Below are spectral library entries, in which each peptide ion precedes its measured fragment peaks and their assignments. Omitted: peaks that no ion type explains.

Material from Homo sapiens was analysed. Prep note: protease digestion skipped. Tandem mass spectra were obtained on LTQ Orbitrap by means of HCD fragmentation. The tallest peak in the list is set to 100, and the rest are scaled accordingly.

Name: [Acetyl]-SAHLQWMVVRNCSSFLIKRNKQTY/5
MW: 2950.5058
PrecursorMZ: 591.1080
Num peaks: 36
110.071 18 Imm-H
120.080 42 Imm-F
130.050 14 b1
136.075 22 Imm-Y
159.091 100 Imm-W
181.108 5 internal AH-CO
182.081 17 y1
209.102 13 internal AH
251.149 5 internal HL
283.128 19 y2
310.150 14 a3
322.186 5 internal AHL
338.145 63 b3
379.208 4 internal HLQ
393.177 5 y3-H2O
423.232 6 a4
450.244 6 internal AHLQ
451.228 48 b4
525.805 11 y8++
551.291 8 a5
579.287 96 b5
582.348 12 y9++
653.018 29 y16+++
655.882 8 y10++
686.040 66 y17+++
699.397 10 y11++
729.721 37 y18+++
737.370 9 a6
748.340 8 b6-NH3
765.365 41 b6
791.747 13 y19+++
809.426 10 y6
896.402 7 b7
920.497 5 y7-NH3
937.520 19 y7
1050.602 14 y8
How sure: 99%

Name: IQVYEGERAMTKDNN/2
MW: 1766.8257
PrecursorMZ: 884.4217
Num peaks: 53
133.060 4 y1
136.075 6 Imm-Y
200.139 8 internal QV-CO
214.154 4 a2
225.122 18 b2-NH3
228.134 6 internal QV
230.076 6 y2-NH3
230.149 5 internal TK
242.149 100 b2
247.103 2 y2
341.217 25 b3
345.103 2 y3-NH3
362.129 4 y3
473.196 3 y4-NH3
476.287 3 a4
490.223 7 y4
504.282 3 b4
574.251 3 y5-NH3
591.273 7 y5
714.316 4 y12++
752.853 3 b13-NH3++
761.367 4 b13++
761.871 5 b13++ M+1
763.846 4 y13++
764.350 4 y13++ M+1
818.391 5 b14++
818.885 7 b14++ M+1
819.366 8 y14-NH3++
827.882 5 y14++
828.378 6 y14++ M+1
875.900 8 parent-NH3++
876.403 10 parent-NH3++ M+1
932.423 3 y8-NH3
949.451 3 y8
975.484 5 b8
1046.520 4 b9
1118.484 10 y10-NH3
1135.510 19 y10
1149.563 6 a10
1177.565 7 b10
1178.561 7 b10 M+1
1246.551 3 y11-H2O
1247.531 11 y11-NH3
1250.615 6 a11
1264.548 14 y11
1278.608 5 b11
1406.712 6 b12
1410.592 18 y12-NH3
1427.619 23 y12
1509.663 17 y13-NH3
1521.737 4 b13
1522.738 4 b13 M+1
1526.687 21 y13
How sure: 99%